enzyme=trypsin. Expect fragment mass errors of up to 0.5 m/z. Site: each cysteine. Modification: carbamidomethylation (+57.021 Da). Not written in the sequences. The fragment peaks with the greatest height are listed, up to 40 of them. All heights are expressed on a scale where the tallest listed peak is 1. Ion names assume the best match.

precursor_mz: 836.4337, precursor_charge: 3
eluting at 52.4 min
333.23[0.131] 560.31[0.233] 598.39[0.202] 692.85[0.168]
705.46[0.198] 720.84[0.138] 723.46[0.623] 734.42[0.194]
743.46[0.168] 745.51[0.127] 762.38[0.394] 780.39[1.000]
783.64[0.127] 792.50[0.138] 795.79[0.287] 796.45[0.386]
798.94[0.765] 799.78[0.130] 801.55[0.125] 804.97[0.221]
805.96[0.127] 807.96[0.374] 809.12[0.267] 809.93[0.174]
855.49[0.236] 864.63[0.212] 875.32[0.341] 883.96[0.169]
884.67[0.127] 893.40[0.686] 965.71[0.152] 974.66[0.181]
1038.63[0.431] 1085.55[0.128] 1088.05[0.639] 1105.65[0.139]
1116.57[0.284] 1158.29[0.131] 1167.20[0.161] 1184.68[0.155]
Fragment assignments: 333.23: y3 | 560.31: y5 | 598.39: b5 | 692.85: b13^2 | 705.46: y6-18 | 723.46: y6 | 734.42: b14-18^2 | 743.46: b14^2 | 762.38: y7-18 | 780.39: y7 | 798.94: b15-18^2 | 807.96: b15^2 | 864.63: b16^2 | 883.96: b17-18^2 | 893.40: y8 | 965.71: b18-18^2 | 974.66: b18^2 | 1038.63: b19^2 | 1085.55: b10 | 1088.05: b20^2 | 1105.65: y10-18 | 1116.57: b21^2 | 1158.29: b22-18^2 | 1167.20: b22^2 or y22-18^2 | 1184.68: b11
Ranking:
1. RQSIISNQSAVEATEIGYQVGTR (confidence 99%)
Molecular formula: C105H175N33O38; Theoretical neutral mass: 2506.2776 Da; Bonds covered: 12 of 22; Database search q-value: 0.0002